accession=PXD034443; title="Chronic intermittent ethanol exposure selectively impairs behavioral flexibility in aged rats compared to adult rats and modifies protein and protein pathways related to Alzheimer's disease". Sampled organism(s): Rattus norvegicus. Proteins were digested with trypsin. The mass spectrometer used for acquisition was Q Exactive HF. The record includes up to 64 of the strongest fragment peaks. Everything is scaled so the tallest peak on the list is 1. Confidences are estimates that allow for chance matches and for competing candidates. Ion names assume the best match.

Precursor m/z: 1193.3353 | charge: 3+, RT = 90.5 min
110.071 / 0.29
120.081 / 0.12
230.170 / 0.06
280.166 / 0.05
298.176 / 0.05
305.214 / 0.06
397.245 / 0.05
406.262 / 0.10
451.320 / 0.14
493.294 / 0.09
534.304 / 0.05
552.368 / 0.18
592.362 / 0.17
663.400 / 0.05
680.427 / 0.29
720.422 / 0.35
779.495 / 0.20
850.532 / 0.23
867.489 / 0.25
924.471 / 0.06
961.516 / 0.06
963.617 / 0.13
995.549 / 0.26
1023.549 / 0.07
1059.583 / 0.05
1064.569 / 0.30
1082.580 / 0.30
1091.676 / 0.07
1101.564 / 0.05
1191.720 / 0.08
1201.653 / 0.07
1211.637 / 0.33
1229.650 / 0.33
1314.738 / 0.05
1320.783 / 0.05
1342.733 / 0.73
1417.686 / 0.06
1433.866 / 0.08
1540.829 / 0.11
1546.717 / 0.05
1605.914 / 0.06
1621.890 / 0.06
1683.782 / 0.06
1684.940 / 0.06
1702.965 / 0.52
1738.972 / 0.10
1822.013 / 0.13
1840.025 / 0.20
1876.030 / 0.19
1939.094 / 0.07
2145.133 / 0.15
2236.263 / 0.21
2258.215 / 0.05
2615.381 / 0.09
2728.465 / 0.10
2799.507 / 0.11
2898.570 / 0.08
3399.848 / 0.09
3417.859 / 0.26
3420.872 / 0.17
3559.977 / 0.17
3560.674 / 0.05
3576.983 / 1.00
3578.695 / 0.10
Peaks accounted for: 1342.733 = b9, 1702.965 = y13, 720.422 = b4, 1211.637 = b8-H2O, 1229.650 = b8, 1082.580 = b7, 1064.569 = b7-H2O, 110.071 = imm(H), 680.427 = y3, 995.549 = b6, 867.489 = b5, 850.532 = y5, 2236.263 = y18, 779.495 = y4, 1840.025 = y14, 1876.030 = b14, 552.368 = y2, 592.362 = b3, 2145.133 = b17, 451.320 = y1, 963.617 = y6, 1822.013 = y14-H2O, 120.081 = imm(F), 2799.507 = b23, 1540.829 = b11, 1738.972 = b13, 2728.465 = b22, 406.262 = b1, 2615.381 = b21, 493.294 = b2, 2898.570 = b24, 1433.866 = y10, 1091.676 = y7, 1201.653 = a8, 1939.094 = y15, 1621.890 = b12-H2O, 305.214 = cleaved tag, 1605.914 = y12, 397.245 = internal PTVV, 1320.783 = y9, 280.166 = internal PTV-H2O, 298.176 = internal PTV, 534.304 = internal PTVVH, 663.400 = y3-NH3, 1314.738 = a9, 2258.215 = b18
Suggested sequence: [TMTpro]-TSVQFQSFLPTVVHPGDLQTQLAVQTK[TMTpro] (near certain)
Elemental formula: C150[13C]14H263N37[15N]4O47; Calculated monoisotopic mass: 3576.9801 Da; Error: +1.1 ppm; Intensity explained: 75%; Bonds covered: 23 of 26; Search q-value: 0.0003; Protein match: AP-2 complex subunit alpha (Ap2a1, D3ZUY8); Observed mass: 3576.984 Da; Order taken from the database: P10-T11, G16-D17, Q19-T20